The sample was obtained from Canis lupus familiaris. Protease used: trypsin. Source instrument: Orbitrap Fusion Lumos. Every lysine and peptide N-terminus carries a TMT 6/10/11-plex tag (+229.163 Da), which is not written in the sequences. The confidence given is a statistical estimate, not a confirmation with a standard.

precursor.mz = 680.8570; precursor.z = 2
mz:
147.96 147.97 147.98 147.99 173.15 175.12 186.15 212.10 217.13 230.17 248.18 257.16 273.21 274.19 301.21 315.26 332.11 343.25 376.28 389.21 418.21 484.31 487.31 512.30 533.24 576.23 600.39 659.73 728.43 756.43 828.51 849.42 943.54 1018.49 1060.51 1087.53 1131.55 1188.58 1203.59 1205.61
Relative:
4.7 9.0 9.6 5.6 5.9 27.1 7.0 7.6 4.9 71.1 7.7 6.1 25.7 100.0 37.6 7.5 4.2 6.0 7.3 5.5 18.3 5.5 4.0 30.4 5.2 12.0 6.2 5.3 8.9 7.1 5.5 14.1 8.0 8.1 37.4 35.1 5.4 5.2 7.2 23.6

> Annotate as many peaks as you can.
175.12 y1 +R, 274.19 y2 +V, 389.21 y3 +D, 849.42 y7, 1060.51 y9 +PN, 301.21 b1 +A, 512.30 b3 +PN, 756.43 b5 +PF, 1087.53 b8 +SED, 257.16 y2-NH3, 273.21 a1, 484.31 a3, 728.43 a5, 212.10 int(PN), 332.11 int(SED), 576.23 int(PFSED), 230.17 tag ion

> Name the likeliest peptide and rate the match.
APNPFSEDVR - confident

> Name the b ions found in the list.
b1, b3, b5 and b8.

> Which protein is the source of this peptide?
All-trans-retinol 13,14-reductase (RETSAT, A0A8C0RYE7), residues 27 to 36; number of other genes with the same peptide: 2.